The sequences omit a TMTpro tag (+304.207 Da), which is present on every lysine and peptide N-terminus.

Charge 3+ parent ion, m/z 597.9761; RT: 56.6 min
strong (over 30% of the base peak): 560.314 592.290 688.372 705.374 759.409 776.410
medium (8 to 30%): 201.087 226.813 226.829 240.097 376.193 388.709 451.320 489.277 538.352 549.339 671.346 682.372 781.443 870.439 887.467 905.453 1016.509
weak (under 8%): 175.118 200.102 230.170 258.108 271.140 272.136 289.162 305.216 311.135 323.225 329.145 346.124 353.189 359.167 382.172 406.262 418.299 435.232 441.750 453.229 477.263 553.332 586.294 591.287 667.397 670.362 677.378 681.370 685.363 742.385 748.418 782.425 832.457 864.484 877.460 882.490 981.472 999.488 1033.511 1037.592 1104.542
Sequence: GDDLAEQAQALSNR
Reliability: 99%
Mods: only the fixed ones
Formula: C67[13C]7H123N21[15N]2O28
Calculated monoisotopic mass: 1790.9083 Da
Precursor error: -1.0 ppm
Bonds covered: 12 of 13
Precursor neutral mass: 1790.906 Da
Order taken from the database: G1-D2
Interpreted peaks: 592.290 is b(3), 705.374 is b(4), 776.410 is b(5), 759.409 is y(7), 560.314 is y(5), 688.372 is y(6), 489.277 is y(4), 905.453 is b(6), 376.193 is y(3), 887.467 is y(8), 671.346 is y(6)-NH3, 240.097 is int(EQ-H2O), 870.439 is y(8)-NH3, 1016.509 is y(9), 201.087 is int(AE), 175.118 is y(1), 477.263 is b(2), 200.102 is int(QA), 748.418 is a(5), 258.108 is int(EQ), 311.135 is int(AEQ-H2O), 359.167 is y(3)-NH3, 289.162 is y(2), 677.378 is a(4), 670.362 is y(6)-H2O, 1033.511 is b(7), 999.488 is y(9)-NH3, 329.145 is int(AEQ), 271.140 is int(AQA), 877.460 is a(6), 742.385 is y(7)-NH3, 435.232 is y(8)-H2O(2+), 272.136 is y(2)-NH3, 305.216 is cleaved tag, 1104.542 is b(8)
Further peaks fit a co-eluting peptide: TFEVTEDESK, 3+, precursor 598.32. Ions: 451.320 is y(1), 538.352 is y(2), 553.332 is b(2), 667.397 is y(3), 682.372 is b(3), 781.443 is b(4), 782.425 is y(4), 882.490 is b(5)

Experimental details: Proteolytic enzyme: trypsin. Note that the instrument was Orbitrap Fusion Lumos.